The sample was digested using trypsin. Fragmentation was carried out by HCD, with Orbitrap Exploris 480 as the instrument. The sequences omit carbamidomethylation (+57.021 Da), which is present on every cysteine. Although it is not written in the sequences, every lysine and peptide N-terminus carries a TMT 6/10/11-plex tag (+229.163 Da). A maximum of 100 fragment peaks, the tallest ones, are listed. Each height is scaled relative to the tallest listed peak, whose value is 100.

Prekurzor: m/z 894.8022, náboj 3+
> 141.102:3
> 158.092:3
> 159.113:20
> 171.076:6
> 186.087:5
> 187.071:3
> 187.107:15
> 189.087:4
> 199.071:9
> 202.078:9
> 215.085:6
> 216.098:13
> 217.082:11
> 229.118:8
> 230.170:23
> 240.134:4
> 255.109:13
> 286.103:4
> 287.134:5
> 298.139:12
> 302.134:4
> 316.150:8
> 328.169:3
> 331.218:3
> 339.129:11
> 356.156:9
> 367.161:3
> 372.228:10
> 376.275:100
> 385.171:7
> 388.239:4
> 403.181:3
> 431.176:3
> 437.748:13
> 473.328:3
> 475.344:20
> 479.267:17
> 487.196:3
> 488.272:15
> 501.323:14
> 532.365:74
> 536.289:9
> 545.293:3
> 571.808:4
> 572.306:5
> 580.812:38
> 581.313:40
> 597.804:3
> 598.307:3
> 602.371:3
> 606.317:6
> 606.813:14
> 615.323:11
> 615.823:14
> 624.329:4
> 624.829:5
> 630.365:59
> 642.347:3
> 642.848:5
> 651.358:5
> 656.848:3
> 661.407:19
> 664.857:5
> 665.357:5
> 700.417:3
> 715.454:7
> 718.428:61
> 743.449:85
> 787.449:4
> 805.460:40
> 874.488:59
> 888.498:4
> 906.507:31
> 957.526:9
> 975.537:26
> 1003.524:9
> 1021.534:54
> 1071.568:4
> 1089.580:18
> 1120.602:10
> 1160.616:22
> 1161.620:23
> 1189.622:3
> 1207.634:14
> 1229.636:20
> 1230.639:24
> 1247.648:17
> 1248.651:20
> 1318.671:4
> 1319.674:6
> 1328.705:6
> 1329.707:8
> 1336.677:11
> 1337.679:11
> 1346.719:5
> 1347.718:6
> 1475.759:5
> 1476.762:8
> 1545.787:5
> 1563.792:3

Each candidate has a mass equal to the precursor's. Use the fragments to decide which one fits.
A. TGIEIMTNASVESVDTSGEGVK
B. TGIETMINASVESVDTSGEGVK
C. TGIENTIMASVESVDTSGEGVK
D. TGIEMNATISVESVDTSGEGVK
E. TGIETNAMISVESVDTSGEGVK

A fits best. Matched b and y fragment ions: 23 for A, 21 for B, 20 for C, 19 for D and 19 for E.

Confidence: very strong
Ion assignments:
y1: 376.275
b5: 743.449
y3: 532.365
y5: 718.428
b4: 630.365
b6: 874.488
y8: 1021.534
y6: 805.460
y7: 906.507
b7: 975.537
b10-H2O iso1: 1230.639
b9 iso1: 1161.620
cleaved tag: 230.170
b9: 1160.616
b10 iso1: 1248.651
int(SV-CO): 159.113
y2: 475.344
b10-H2O: 1229.636
y4: 661.407
b8: 1089.580
b10: 1247.648
int(SV): 187.107
y10: 1207.634
b3: 501.323
int(TN): 216.098
int(SVE-H2O): 298.139
int(ES): 217.082
y11 iso1: 1337.679
y11: 1336.677
y9: 1120.602
y8-H2O: 1003.524
int(ES-H2O): 199.071
b7-H2O: 957.526
int(SVE): 316.150
b12 iso1: 1476.762
b11-H2O iso1: 1329.707
int(VE): 229.118
a5: 715.454
b11-H2O: 1328.705
b11 iso1: 1347.718
y11-H2O iso1: 1319.674
int(TS-H2O): 171.076
b12: 1475.759
int(TNA): 287.134
int(NA): 186.087
b11: 1346.719
y11-H2O: 1318.671
y7-H2O: 888.498
y6-H2O: 787.449
int(SVD): 302.134
b8-H2O: 1071.568
int(TS): 189.087
b2: 388.239
y10-H2O: 1189.622
a4: 602.371
b1: 331.218
int(SVES): 403.181
int(GE): 187.071
int(NA-CO): 158.092
a3: 473.328
int(ESVD): 431.176
y5-H2O: 700.417